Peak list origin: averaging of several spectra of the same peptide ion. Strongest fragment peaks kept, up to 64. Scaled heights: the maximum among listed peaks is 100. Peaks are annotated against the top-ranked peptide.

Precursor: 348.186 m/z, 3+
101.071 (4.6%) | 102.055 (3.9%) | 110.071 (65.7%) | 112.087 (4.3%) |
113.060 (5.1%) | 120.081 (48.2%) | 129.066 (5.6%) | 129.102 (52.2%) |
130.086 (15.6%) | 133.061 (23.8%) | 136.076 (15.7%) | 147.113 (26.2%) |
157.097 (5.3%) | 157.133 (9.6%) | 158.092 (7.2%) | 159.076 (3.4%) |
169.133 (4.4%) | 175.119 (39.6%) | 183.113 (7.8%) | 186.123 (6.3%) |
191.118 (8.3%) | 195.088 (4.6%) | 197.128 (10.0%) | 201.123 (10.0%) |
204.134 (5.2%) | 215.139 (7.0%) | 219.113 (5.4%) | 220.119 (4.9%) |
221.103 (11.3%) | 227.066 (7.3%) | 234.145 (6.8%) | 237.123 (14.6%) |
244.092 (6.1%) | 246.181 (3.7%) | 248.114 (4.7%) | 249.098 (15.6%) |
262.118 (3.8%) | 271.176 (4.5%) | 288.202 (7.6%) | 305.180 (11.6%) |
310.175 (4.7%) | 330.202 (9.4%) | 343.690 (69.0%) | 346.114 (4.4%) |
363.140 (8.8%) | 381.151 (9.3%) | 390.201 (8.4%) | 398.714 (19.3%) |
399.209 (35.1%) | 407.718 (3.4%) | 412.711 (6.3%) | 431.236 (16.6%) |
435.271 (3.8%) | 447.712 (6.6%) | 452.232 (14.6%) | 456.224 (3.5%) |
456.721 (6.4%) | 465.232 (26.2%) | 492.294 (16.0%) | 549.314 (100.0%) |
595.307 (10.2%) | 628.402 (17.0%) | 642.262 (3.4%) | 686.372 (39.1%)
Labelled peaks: y1 +R (175.12) | y2 +I (288.20) | y3 +F (435.27) | y4 +G (492.29) | y5 +G (549.31) | y6 +H (686.37) | y6 2+ (343.69) | y7 2+ +Q (407.72) | y8 2+ +D (465.23) | y1-NH3 (158.09) | y2-NH3 (271.18) | y7-NH3 2+ (399.21) | y8-H2O 2+ (456.22) | y8-NH3 2+ (456.72) | a2 (201.12) | int. HG (195.09) | int. DQ (244.09) | int. GGF (262.12) | int. DQH (381.15) | Imm-Q (101.07) | Imm-H (110.07) | Imm-R-NH3 (112.09) | Imm-F (120.08)
Proposed peptide: LDQHGGFIR
Match confidence: 99%
Modifications: none
Formula: C46H71N15O13
Share of listed intensity explained: 55%
Bonds covered: 8 of 8
Source protein: N-acetylmuramic acid 6-phosphate etherase (murQ, P76535)
Position in protein: 284-292
Protein's organism: Escherichia coli
Order not shown by the fragments: none

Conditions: Origin (species): Escherichia coli. Fragmentation technique: HCD.